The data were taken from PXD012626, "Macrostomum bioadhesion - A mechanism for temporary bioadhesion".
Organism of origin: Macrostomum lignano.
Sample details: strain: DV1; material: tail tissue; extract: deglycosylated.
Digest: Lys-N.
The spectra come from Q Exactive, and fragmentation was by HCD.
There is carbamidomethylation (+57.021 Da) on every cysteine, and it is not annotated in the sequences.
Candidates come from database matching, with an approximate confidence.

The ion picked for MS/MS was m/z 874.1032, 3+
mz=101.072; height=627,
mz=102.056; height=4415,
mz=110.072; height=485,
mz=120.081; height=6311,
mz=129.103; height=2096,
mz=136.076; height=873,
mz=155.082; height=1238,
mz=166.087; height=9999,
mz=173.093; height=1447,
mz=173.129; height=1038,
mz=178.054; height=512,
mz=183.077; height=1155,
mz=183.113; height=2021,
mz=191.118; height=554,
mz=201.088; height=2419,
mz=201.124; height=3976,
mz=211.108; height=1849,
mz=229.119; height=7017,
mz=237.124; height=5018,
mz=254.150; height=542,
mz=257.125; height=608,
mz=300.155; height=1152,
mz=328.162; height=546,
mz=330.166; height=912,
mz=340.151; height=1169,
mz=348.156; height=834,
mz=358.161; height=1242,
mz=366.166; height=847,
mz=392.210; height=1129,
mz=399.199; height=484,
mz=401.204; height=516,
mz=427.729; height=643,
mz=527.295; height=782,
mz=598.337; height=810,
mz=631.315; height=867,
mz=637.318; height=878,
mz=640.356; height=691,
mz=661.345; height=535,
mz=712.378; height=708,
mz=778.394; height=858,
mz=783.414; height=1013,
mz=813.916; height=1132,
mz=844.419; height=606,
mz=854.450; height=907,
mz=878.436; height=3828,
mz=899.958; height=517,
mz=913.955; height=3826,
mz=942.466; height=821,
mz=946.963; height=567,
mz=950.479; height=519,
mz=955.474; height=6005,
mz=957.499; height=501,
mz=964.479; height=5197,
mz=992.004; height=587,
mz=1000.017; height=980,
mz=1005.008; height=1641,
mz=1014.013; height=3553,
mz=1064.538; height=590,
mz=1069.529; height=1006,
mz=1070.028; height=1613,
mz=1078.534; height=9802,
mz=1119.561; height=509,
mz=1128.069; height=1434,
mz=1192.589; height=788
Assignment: KAQQAANAATDELSRAEATVEVEAF
Reliability: 0.99
Alternative assignments: none
Modified residues: none | Mass error: +3.9 ppm | Precursor neutral mass: 2619.288 Da
Peaks accounted for: 101.07 Q immonium; 102.06 E immonium; 120.08 F immonium; 155.08 AT-18 internal; 166.09 y1; 173.09 AT internal; 173.13 LS-28 internal; 183.08 AE-18 internal; 183.11 b2-17; 201.09 AE internal; 201.12 LS internal; 211.11 VE-18 internal; 229.12 VE internal; 237.12 y2; 257.13 QQ internal; 300.16 VEA internal; 328.16 AQQ internal; 330.17 ELS internal; 340.15 DEL-18 internal; 348.16 y3-18; 358.16 DEL internal; 366.17 y3; 392.21 b8^2; 399.20 AQQA internal; 401.20 EATV internal; 427.73 b9^2; 527.30 b5; 598.34 b6; 712.38 b7; 778.39 b15^2; 783.41 b8; 813.92 b16^2; 854.45 b9; 878.44 b17^2; 913.96 b18^2; 955.47 b19-18^2; 964.48 b19^2; 1005.01 b20-18^2; 1014.01 b20^2; 1069.53 b21-18^2; 1070.03 b21-17^2; 1078.53 b21^2; 1119.56 b22-17^2; 1128.07 b22^2; 1192.59 b23^2